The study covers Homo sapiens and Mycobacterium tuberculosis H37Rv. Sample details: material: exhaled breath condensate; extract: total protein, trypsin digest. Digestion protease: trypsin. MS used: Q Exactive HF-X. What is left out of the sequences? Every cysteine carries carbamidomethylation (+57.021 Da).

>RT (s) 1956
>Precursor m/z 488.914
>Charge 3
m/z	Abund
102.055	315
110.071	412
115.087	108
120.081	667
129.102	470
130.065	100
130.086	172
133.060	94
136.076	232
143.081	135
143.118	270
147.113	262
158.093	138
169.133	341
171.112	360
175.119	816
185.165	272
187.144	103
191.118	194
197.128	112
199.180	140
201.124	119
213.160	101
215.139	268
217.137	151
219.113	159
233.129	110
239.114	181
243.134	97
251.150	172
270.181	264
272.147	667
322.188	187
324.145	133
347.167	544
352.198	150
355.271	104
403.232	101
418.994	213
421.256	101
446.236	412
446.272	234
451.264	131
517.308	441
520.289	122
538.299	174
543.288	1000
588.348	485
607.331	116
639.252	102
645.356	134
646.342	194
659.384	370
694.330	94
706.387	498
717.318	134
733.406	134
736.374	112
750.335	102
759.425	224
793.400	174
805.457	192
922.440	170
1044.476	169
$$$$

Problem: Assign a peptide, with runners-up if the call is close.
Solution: VAIHWEGEPVGDR 0.99

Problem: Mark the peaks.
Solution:
175.119: y1
347.167: y3
446.236: y4
543.288: y5
272.147: y5²⁺
1044.476: y9
171.112: b2
421.256: b4
607.331: b5
736.374: b6
793.400: b7
922.440: b8
158.093: y1-NH3
143.118: a2
322.188: int. AIH
102.055: imm(E)
110.071: imm(H)
Probable second peptide in the scan: THLVSPAVAAATAVR/3 at m/z 488.61, with b2 239.114, b3 352.198, y4 446.272, b4 451.264, y5 517.308, b5 538.299, y6 588.348, y7 659.384, b7 706.387, b8 805.457